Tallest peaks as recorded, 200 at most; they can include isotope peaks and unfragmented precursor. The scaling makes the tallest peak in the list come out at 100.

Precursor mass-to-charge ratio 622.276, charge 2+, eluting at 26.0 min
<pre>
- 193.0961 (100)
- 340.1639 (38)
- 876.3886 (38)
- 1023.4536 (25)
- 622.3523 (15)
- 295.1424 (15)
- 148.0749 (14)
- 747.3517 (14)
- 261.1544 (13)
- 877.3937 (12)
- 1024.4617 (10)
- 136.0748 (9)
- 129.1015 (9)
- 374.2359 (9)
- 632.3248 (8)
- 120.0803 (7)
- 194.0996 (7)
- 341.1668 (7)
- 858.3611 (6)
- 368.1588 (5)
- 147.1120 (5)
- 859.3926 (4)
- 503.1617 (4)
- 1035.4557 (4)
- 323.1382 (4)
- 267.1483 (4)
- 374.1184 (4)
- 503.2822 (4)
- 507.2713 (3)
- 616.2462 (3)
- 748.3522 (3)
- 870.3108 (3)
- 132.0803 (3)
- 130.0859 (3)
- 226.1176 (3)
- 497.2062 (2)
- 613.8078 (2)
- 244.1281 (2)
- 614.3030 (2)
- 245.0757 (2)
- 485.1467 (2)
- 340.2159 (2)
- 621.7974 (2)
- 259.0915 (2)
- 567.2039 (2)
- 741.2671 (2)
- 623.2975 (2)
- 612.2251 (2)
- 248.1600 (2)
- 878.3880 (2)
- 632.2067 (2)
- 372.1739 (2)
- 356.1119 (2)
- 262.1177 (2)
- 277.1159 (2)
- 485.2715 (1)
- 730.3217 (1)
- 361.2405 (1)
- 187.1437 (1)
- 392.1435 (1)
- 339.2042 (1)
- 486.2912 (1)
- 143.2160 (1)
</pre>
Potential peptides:
#1 [Carbamidomethyl]-YFEDEELNK	85%
#2 something else	15%
Modified residues: carbamidomethylation on the N-terminus | Calculated mass: 1242.5404 Da | Intensity explained: 77% | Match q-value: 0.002 | Precursor neutral mass: 1242.537 Da
Peak annotations:
147.1120  y1
261.1544  y2
374.2359  y3
503.2822  y4
632.3248  y5
747.3517  y6
876.3886  y7
1023.4536  y8
368.1588  b2
497.2062  b3
612.2251  b4
741.2671  b5
870.3108  b6
129.1015  y1-H2O
130.0859  y1-NH3
244.1281  y2-NH3
485.2715  y4-H2O
730.3217  y6-NH3
193.0961  a1
340.1639  a2
245.0757  internal-ED
259.0915  internal-EE
277.1159  internal-FE
372.1739  internal-EEL
374.1184  internal-EDE
392.1435  internal-FED
503.1617  internal-EDEE
120.0803  immonium F
136.0748  immonium Y
194.0996  a1 iso1
341.1668  a2 iso1
748.3522  y6 iso1
877.3937  y7 iso1
1024.4617  y8 iso1

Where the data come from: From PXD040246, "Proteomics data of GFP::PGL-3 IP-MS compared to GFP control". The sample under study is from Caenorhabditis elegans. Immunoprecipitation-mass spectrometry was used to identify protein components of PGL granules in heat-stressed Caenorhabditis elegans embryos. GFP::PGL-3 was pulled down with GFP-Trap beads from extracts of embryos grown at 26 °C and compared with a GFP-only control pull-down. For digestion, trypsin was used. Fragmentation: HCD; instrument: Orbitrap Exploris 480.